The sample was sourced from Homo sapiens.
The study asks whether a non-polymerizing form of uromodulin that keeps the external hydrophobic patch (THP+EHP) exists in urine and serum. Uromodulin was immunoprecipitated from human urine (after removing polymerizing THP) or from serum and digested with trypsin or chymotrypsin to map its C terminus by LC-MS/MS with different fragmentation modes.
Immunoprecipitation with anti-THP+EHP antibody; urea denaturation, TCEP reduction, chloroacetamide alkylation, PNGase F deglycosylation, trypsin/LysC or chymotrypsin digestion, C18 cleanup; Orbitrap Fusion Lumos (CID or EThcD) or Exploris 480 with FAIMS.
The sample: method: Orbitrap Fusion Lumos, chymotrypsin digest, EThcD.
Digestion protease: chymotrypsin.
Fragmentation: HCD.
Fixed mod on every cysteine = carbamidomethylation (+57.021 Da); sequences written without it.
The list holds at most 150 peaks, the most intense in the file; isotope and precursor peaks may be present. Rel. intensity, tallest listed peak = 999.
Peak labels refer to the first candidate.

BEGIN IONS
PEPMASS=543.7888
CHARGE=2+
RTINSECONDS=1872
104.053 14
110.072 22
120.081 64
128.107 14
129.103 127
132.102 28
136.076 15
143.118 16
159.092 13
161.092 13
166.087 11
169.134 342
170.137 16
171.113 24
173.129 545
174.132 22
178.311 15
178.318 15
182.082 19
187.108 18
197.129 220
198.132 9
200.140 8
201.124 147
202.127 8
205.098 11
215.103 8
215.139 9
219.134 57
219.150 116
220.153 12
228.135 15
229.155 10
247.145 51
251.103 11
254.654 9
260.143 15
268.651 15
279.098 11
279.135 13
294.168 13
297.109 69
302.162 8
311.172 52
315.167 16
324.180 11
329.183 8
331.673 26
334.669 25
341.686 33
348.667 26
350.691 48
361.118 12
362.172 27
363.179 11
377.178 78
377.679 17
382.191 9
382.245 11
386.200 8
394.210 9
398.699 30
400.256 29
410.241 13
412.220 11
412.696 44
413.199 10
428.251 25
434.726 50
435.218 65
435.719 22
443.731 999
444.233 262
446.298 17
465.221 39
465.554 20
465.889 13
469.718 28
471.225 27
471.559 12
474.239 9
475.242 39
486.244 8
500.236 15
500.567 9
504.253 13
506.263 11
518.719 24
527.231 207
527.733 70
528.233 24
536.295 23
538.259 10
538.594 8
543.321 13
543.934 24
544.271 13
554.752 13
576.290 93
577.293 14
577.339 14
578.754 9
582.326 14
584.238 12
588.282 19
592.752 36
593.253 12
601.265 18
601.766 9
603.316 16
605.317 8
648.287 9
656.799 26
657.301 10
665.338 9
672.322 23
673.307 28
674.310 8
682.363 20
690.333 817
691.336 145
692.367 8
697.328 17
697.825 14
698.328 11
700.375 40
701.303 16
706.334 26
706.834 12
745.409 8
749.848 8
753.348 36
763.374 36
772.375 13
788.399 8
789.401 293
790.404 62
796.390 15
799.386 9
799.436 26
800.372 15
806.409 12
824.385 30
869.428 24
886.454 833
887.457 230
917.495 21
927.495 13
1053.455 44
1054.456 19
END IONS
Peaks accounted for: 205.098 y1+, 475.242 y3+, 576.290 y4+, 690.333 y5+, 789.401 y6+, 886.454 y7+, 443.731 y7++, 201.124 b2+, 672.322 y5-H2O+, 673.307 y5-NH3+, 772.375 y6-NH3+, 386.200 y6-H2O++, 869.428 y7-NH3+, 434.726 y7-H2O++, 435.218 y7-NH3++, 173.129 a2+, 169.134 VP-CO internal, 197.129 VP internal, 311.172 PVN internal, 315.167 VNT internal, 410.241 VPVN internal, 412.220 PVNT internal, 486.244 NTNR internal, 682.363 PVNTNR internal, 159.092 imm W, 170.137 VP-CO internal M+1, 174.132 a2+ M+1, 198.132 VP internal M+1, 202.127 b2+ M+1, 435.719 y7-NH3++ M+1, 444.233 y7++ M+1, 577.293 y4+ M+1, 674.310 y5-NH3+ M+1, 691.336 y5+ M+1, 790.404 y6+ M+1, 887.457 y7+ M+1
Best candidate: TVPVNTNRW
Certainty: confident, 99%
Theoretical neutral mass: 1085.5618 Da
Mass error: +1.2 ppm
Matched intensity: 67%
Cleavages seen: 6 of 8
From protein: Agrin (AGRN, O00468)
Location: 1967-1975
Organism: Homo sapiens
Precursor neutral mass: 1085.563 Da
Termini: one end was not made by the enzyme
Residues the ladder does not order: T1-V2, N7-R8